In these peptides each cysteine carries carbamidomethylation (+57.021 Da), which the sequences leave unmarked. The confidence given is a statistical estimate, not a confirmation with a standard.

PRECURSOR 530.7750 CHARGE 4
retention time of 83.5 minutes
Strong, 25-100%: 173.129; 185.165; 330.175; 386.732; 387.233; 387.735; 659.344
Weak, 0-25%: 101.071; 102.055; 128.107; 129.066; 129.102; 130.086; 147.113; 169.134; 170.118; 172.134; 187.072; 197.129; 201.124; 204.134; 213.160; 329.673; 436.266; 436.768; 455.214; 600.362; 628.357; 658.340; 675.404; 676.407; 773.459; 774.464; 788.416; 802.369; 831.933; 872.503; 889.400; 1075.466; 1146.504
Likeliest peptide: TVAGESGSADTVRDPRGFAVK
Estimated confidence: 0.90
Competing matches: none close
Elemental formula: C89H146N28O32 | Calculated mass: 2119.0658 Da | Source protein: Catalase (CAT, P04040) | Protein positions: 115-135 | Residues the ladder does not order: T1-V2, A3-E5, G7-D14, P15-V20
Assignments: y(1) at 147.113, y(7) at 774.464, y(7)²⁺ at 387.735, y(15)²⁺ at 788.416, y(16)²⁺ at 831.933, b(2) at 201.124, y(1)-H2O at 129.102, y(1)-NH3 at 130.086, a(2) at 173.129, internal PRGFAV at 628.357, imm. E at 102.055

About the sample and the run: The sample originates from Homo sapiens. Sample conditions: method: Q Exactive, LC-MS/MS. Dissociation method: HCD.